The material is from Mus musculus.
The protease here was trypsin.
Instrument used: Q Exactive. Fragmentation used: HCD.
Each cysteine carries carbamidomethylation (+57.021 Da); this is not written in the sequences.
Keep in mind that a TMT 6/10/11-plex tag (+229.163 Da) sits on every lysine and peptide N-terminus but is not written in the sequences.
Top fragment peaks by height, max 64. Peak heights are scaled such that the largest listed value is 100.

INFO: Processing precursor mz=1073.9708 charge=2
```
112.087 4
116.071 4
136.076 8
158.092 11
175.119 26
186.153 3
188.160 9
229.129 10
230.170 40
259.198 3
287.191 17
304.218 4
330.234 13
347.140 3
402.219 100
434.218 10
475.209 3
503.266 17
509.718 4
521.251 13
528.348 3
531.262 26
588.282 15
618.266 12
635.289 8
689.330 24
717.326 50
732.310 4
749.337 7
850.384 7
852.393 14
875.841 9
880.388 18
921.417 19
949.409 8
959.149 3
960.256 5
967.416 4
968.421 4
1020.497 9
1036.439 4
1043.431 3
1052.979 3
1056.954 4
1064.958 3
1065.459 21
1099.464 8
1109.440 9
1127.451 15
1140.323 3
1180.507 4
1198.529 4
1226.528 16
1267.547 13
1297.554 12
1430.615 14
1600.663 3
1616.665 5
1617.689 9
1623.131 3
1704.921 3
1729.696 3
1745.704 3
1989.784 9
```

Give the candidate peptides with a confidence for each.
1. GDEGEYSCVATNNSGMAR (0.99)

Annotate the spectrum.
imm R-NH3 = 112.087 | imm Y = 136.076 | y1-NH3+ = 158.092 | y1+ = 175.119 | y2-NH3+ = 229.129 | whole tag = 230.170 | a1+ = 259.198 | b1+ = 287.191 | int(SCV) = 347.140 | b2+ = 402.219 | y4+ = 434.218 | a3+ = 503.266 | y5+ = 521.251 | b3+ = 531.262 | b4+ = 588.282 | y6-NH3+ = 618.266 | y6+ = 635.289 | a5+ = 689.330 | b5+ = 717.326 | y7-NH3+ = 732.310 | y7+ = 749.337 | y8+ = 850.384 | a6+ = 852.393 | b6+ = 880.388 | y9+ = 921.417 | b7-H2O+ = 949.409 | b7+ = 967.416 | b7+ iso1 = 968.421 | y10+ = 1020.497 | prec-H2O++ = 1064.958 | prec-NH3++ = 1065.459 | b8-H2O+ = 1109.440 | b8+ = 1127.451 | y11+ = 1180.507 | a9+ = 1198.529 | b9+ = 1226.528 | y12+ = 1267.547 | b10+ = 1297.554 | y13+ = 1430.615 | y15+ = 1616.665 | y16+ = 1745.704

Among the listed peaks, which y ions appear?
y1, y4, y5, y6, y7, y8, y9, y10, y11, y12, y13, y15 and y16.